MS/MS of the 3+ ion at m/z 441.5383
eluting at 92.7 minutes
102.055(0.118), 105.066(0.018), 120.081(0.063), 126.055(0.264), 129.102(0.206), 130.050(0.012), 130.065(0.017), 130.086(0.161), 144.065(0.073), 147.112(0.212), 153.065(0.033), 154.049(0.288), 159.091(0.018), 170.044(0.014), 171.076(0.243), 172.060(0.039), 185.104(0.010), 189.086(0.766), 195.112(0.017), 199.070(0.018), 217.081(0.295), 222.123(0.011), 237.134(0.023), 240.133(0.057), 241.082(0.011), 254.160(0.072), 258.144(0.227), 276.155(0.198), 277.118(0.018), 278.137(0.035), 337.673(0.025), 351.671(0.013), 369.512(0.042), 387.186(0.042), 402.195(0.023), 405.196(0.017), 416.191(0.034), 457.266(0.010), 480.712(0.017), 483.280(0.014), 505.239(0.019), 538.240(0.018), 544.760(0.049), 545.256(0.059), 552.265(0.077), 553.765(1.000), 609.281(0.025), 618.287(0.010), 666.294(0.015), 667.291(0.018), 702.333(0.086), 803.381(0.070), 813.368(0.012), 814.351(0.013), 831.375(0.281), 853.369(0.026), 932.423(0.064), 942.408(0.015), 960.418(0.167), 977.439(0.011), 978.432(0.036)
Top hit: SEPRWDFEEK
Est. probability: 99%
Elemental formula: C59H83N15O20 | Precursor error: -0.6 ppm | Bonds covered: 9 of 9 | Protein match: Alpha-N-acetylgalactosaminide alpha-2,6-sialyltransferase 1 (ST6GALNAC1, Q9NSC7) | Protein positions: 258-267 | Order taken from the database: none
Annotated peaks: 147.112: y1, 276.155: y2, 405.196: y3, 552.265: y4, 667.291: y5, 853.369: y6, 505.239: y7 2+, 553.765: y8 2+, 369.512: y8 3+, 618.287: y9 2+, 217.081: b2, 129.102: y1-H2O, 130.086: y1-NH3, 258.144: y2-H2O, 387.186: y3-H2O, 544.760: y8-H2O 2+, 545.256: y8-NH3 2+, 609.281: y9-H2O 2+, 199.070: b2-H2O, 189.086: a2, 254.160: PR internal, 277.118: FE internal, 702.333: PRWDF internal, 831.375: PRWDFE internal, 102.055: E immonium, 120.081: F immonium, 159.091: W immonium

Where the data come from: Species: Homo sapiens. Sample conditions: material: colorectal tissue, microdissected cells (FFPE); clinical group: normal mucosa. Enzyme used for proteolysis: trypsin. How were the ions fragmented? By HCD.